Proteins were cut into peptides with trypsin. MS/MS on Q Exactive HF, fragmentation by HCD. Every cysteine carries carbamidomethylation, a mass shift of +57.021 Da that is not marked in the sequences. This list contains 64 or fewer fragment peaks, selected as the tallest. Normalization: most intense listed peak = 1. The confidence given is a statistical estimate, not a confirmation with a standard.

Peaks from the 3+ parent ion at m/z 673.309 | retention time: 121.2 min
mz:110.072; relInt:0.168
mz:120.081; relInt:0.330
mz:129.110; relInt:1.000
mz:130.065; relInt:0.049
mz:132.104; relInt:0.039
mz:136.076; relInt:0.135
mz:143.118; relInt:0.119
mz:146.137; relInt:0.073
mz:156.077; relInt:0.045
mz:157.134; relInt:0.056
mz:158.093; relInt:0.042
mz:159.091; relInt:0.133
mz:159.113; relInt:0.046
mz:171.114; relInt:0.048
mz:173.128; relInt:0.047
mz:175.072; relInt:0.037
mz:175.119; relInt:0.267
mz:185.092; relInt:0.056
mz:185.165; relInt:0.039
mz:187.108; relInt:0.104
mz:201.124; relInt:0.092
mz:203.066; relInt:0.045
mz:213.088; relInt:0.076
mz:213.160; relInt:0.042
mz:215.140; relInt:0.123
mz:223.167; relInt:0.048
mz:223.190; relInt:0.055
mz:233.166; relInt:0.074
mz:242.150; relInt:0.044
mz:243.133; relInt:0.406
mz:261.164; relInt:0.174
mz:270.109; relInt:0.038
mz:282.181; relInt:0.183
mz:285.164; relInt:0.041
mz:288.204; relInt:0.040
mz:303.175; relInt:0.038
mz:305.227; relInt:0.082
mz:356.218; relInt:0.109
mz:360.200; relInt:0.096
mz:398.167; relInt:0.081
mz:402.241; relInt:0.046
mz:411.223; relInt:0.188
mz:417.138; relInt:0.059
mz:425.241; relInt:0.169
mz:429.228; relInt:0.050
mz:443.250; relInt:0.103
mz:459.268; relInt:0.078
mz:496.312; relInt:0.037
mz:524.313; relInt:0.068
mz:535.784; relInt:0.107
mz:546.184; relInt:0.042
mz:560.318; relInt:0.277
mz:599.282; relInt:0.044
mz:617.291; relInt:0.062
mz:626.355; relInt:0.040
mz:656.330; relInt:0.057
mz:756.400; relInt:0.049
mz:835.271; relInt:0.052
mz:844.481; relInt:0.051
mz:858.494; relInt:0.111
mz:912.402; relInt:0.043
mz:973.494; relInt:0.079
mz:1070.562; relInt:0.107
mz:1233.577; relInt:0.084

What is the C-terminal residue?
R, arginine.

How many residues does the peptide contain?
18 residues.

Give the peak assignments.
560.318: y5; 175.119: y1; 159.091: imm W; 1070.562: y10; 535.784: y10(2+); 360.200: y3; 398.167: int PDGQ; 973.494: y9; 459.268: y4; 417.138: int DDW; 835.271: b7; 203.066: b2; 158.093: y1-NH3; 546.184: int DDWE; 270.109: int PDG; 303.175: y2; 175.072: a2

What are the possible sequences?
DSSDDWEIPDGQITVGQR (0.99)

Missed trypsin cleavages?
No, none.